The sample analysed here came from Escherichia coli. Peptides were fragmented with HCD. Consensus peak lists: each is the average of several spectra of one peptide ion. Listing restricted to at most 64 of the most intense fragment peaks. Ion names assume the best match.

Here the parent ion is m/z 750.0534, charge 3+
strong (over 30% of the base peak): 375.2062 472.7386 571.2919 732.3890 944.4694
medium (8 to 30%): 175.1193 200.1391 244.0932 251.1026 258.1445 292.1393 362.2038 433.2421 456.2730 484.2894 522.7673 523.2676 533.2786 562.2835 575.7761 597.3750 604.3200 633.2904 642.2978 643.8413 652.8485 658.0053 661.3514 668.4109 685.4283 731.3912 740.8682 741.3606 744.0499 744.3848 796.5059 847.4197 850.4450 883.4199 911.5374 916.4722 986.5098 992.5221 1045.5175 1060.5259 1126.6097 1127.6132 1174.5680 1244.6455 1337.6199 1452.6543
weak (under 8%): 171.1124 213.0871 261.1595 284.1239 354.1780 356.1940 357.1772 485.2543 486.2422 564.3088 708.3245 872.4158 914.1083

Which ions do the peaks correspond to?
[(944.47, "y9"), (732.39, "y7"), (472.74, "y9^2+"), (562.28, "y5"), (1045.52, "y10"), (796.51, "b8"), (597.38, "b6"), (744.38, "precursor-NH3^3+"), (668.41, "b7"), (433.24, "y4"), (200.14, "b2"), (847.42, "y8"), (1174.57, "y11"), (661.35, "y6"), (1337.62, "y12"), (1452.65, "y13"), (523.27, "y10^2+"), (456.27, "b9^2+"), (911.54, "b9"), (484.29, "b5"), (1060.53, "y20^2+"), (362.20, "y3"), (643.84, "b12-H2O^2+"), (652.85, "b12^2+"), (744.05, "precursor-H2O^3+"), (258.14, "y2-NH3"), (356.19, "int. AGNL"), (284.12, "int. PDA"), (171.11, "int. AV"), (354.18, "b4-NH3"), (213.09, "int. PD")]

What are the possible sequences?
KAGNLIAKN[Deamidated]YETPDAVEASQK
Estimated confidence: secure, 99%

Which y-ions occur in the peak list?
y3, y4, y5, y6, y7, y8, y9, y10, y11, y12, y13 and y20.

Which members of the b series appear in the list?
b2, b5, b6, b7, b8, b9 and b12.